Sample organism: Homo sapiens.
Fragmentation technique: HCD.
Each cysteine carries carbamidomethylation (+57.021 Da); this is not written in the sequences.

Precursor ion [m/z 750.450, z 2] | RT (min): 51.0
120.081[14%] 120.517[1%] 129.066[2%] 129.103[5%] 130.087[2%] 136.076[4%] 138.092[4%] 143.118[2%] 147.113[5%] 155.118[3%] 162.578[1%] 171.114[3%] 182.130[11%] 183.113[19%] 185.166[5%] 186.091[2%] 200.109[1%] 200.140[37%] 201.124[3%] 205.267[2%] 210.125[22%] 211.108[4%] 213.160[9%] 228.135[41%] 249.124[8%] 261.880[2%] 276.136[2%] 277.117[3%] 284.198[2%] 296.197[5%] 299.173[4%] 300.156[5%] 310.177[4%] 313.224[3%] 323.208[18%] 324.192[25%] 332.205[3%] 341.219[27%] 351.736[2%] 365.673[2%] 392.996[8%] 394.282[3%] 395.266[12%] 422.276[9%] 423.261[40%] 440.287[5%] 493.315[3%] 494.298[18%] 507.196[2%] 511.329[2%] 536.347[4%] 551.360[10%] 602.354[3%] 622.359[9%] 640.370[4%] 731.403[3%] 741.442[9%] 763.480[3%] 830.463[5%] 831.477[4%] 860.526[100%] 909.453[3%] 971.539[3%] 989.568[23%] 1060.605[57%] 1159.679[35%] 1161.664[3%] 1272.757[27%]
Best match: QVIVAEPGAVLLYK, probability 99%
Mods: none; Bond coverage: 10 of 13; Source protein: Conserved oligomeric Golgi complex subunit 6 (COG6, Q9Y2V7); Residues: 363-376; Order taken from the database: Q1-V2, G8-V10
Peak assignments: 147.113 [y(1)], 310.177 [y(2)], 423.261 [y(3)], 536.347 [y(4)], 763.480 [y(7)], 860.526 [y(8)], 989.568 [y(9)], 1060.605 [y(10)], 1159.679 [y(11)], 1272.757 [y(12)], 228.135 [b(2)], 341.219 [b(3)], 440.287 [b(4)], 511.329 [b(5)], 640.370 [b(6)], 129.103 [y(1)-18], 130.087 [y(1)-17], 210.125 [b(2)-18], 211.108 [b(2)-17], 323.208 [b(3)-18], 324.192 [b(3)-17], 422.276 [b(4)-18], 493.315 [b(5)-18], 494.298 [b(5)-17], 622.359 [b(6)-18], 200.140 [a(2)], 313.224 [a(3)], 741.442 [parent-18(2+)], 129.066 [GA internal], 143.118 [VA-28 internal], 171.114 [VA internal], 185.166 [VI-28 internal], 213.160 [VI internal], 284.198 [IVA internal], 300.156 [VAE internal], 551.360 [PGAVLL internal], 136.076 [imm. Y]